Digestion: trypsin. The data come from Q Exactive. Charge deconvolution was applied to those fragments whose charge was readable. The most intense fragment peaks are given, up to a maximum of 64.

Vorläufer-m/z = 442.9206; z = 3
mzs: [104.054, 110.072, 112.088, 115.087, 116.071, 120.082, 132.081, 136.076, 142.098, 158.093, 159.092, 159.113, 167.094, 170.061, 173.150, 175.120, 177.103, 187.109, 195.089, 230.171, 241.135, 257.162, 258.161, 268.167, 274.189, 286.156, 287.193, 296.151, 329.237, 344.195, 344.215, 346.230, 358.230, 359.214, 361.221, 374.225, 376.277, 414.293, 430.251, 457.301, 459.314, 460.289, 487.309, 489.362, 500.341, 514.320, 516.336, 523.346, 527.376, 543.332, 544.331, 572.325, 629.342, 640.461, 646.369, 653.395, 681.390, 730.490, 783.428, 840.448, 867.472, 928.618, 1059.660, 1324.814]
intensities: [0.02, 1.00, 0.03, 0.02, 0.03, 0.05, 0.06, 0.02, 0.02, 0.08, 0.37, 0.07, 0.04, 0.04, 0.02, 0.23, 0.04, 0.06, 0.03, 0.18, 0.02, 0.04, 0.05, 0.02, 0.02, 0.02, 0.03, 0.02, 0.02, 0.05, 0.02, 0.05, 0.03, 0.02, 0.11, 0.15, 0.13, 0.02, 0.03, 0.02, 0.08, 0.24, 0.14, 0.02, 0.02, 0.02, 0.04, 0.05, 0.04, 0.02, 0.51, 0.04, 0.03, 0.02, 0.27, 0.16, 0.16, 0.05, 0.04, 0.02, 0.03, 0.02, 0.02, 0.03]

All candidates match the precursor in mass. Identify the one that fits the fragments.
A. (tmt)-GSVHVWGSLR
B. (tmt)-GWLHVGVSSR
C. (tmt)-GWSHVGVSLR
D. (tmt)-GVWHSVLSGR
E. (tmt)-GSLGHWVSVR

Answer: E ((tmt)-GSLGHWVSVR).

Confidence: 0.99
Annotated peaks: 110.072 [imm(H)] | 112.088 [imm(R-NH3)] | 158.093 [y_1-NH3+] | 159.092 [imm(W)] | 159.113 [internal VS-CO] | 167.094 [internal GH-CO] | 175.120 [y_1+] | 187.109 [internal VS] | 195.089 [internal GH] | 230.171 [cleaved tag] | 257.162 [y_2-NH3+] | 258.161 [internal WV-CO] | 274.189 [y_2+] | 286.156 [internal WV] | 287.193 [b_1+] | 344.195 [y_3-NH3+] | 346.230 [a_2+] | 361.221 [y_3+] | 374.225 [b_2+] | 459.314 [a_3+] | 460.289 [y_4+] | 487.309 [b_3+] | 516.336 [a_4+] | 544.331 [b_4+] | 629.342 [y_5-NH3+] | 646.369 [y_5+] | 653.395 [a_5+] | 681.390 [b_5+] | 783.428 [y_6+] | 840.448 [y_7+] | 867.472 [b_6+]